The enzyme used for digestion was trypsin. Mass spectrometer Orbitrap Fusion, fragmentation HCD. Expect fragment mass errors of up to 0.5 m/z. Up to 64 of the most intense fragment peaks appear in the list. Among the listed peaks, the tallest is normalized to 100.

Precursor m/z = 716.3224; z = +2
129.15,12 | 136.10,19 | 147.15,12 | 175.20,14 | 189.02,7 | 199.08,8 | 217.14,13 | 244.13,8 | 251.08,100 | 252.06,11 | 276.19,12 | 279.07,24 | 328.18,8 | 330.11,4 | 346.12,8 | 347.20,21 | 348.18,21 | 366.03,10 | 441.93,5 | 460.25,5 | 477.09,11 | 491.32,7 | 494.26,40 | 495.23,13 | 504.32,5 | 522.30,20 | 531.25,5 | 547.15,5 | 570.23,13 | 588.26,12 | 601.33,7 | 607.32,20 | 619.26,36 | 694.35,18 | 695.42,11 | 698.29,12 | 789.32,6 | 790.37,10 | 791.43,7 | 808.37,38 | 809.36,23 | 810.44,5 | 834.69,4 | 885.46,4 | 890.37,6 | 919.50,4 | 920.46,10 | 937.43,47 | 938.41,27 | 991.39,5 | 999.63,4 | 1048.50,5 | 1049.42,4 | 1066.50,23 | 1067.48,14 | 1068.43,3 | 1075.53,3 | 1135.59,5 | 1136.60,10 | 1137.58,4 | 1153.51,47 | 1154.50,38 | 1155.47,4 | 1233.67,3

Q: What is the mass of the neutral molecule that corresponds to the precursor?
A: Evaluating 2 × (m/z − 1.00728) gives 1430.630 Da.

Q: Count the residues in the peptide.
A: It has 12 residues.

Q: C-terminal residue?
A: It is arginine (R).

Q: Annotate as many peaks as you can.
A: 175.20 is y1; 276.19 is y2; 347.20 is y3; 494.26 is y4; 607.32 is y5; 694.35 is y6; 808.37 is y7; 937.43 is y8; 1066.50 is y9; 1153.51 is y10; 279.07 is b2; 366.03 is b3; 330.11 is y3-NH3; 790.37 is y7-H2O; 919.50 is y8-H2O; 920.46 is y8-NH3; 460.25 is y8-H2O++; 1048.50 is y9-H2O; 1135.59 is y10-H2O; 1136.60 is y10-NH3; 477.09 is b4-H2O; 251.08 is a2; 136.10 is Imm-Y; 809.36 is y7 isotope; 1067.48 is y9 isotope; 1137.58 is y10-NH3 isotope; 1154.50 is y10 isotope

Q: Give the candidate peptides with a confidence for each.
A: DYSEENSIFATR, probability 99%